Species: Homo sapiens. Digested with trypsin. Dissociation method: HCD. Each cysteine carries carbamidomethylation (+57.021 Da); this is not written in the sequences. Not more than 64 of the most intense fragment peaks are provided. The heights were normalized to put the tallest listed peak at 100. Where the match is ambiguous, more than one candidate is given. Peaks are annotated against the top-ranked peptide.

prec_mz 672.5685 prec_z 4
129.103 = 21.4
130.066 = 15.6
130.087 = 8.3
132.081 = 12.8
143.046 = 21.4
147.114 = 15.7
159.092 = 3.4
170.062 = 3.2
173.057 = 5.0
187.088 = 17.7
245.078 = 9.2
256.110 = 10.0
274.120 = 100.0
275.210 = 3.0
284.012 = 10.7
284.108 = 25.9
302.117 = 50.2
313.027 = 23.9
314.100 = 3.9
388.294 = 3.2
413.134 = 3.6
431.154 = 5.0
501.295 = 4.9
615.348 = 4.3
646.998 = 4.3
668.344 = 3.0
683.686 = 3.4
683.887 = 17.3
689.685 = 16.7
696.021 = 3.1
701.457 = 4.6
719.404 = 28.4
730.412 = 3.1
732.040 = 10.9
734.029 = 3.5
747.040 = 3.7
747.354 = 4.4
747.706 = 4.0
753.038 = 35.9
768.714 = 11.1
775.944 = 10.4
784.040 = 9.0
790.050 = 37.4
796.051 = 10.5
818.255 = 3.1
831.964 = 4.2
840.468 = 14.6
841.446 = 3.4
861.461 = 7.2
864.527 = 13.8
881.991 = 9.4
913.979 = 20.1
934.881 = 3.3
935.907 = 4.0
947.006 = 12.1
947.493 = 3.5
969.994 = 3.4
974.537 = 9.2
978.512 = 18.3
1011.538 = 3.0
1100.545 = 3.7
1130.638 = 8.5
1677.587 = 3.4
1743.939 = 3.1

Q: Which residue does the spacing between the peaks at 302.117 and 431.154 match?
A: Gap: 129.037 | Match: glutamate (E) | Residue mass: 129.043

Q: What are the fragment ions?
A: [(147.114, "y1 +K"), (275.210, "y2 +K"), (388.294, "y3 +L"), (701.457, "y6 +AEL"), (864.527, "y7 +Y"), (501.295, "y8^2+ +H"), (1130.638, "y9 +E"), (615.348, "y10^2+ +V"), (683.887, "y11^2+ +H"), (719.404, "y12^2+ +A"), (775.944, "y13^2+ +L"), (840.468, "y14^2+ +E"), (913.979, "y15^2+ +M(+15.99)"), (978.512, "y16^2+ +E"), (1100.545, "y18^2+ +DE"), (734.029, "y18^3+"), (753.038, "y19^3+ +G"), (796.051, "y20^3+ +E"), (302.117, "b2 +DW"), (431.154, "b3 +E"), (129.103, "y1-H2O"), (130.087, "y1-NH3"), (831.964, "y14-NH3^2+"), (881.991, "y15-CH4SO^2+"), (969.994, "y16-NH3^2+"), (284.108, "b2-H2O"), (274.120, "a2"), (173.057, "int(GD)"), (245.078, "int(DE)"), (159.092, "imm(W)")]

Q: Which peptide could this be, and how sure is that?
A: DWEGDEEM(+15.99)ELAHVEHYAELLKK
ID confidence: 99%
Also possible: none

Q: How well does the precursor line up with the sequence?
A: From the calculated m/z, 672.5628, an error of +8.5 ppm follows.

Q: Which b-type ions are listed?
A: b2 and b3.